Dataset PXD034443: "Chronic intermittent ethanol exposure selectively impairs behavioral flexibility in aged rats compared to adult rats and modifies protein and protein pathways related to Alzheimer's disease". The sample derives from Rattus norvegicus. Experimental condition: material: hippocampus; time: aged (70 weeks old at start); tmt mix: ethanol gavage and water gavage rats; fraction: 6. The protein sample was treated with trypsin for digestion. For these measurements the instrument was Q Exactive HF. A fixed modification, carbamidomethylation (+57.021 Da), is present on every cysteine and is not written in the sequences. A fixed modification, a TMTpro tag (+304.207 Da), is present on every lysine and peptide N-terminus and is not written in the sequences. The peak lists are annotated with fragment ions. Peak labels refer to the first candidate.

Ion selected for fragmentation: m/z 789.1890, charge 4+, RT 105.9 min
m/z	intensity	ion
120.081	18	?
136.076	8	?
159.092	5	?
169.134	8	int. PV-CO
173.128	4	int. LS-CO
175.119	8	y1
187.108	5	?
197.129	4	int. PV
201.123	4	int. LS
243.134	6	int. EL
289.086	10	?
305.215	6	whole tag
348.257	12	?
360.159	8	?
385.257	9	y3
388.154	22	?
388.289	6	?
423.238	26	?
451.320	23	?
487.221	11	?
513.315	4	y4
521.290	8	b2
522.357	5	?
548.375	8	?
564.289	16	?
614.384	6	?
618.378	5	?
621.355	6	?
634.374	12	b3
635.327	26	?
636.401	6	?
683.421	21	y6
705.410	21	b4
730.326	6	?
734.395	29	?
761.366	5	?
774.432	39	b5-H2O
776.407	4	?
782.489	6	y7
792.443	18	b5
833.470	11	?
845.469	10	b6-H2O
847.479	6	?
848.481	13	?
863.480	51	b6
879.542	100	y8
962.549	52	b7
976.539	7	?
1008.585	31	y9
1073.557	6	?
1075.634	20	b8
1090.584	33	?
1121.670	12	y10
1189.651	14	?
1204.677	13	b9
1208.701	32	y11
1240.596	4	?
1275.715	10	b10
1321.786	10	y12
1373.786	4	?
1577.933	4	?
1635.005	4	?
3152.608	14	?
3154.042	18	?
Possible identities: {"SELASAVLEAVENNTLSIEPVGLQPIR": "99%"}
Elemental formula: C132[13C]7H234N34[15N]2O46
Theoretical neutral mass: 3152.7253 Da
Error: +0.5 ppm
Explained intensity: 56%
Backbone bonds with an ion: 19 of 26
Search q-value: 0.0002
Source protein: Rab-3A-interacting protein (Rab3ip, Q62739)
Position in protein: 338-364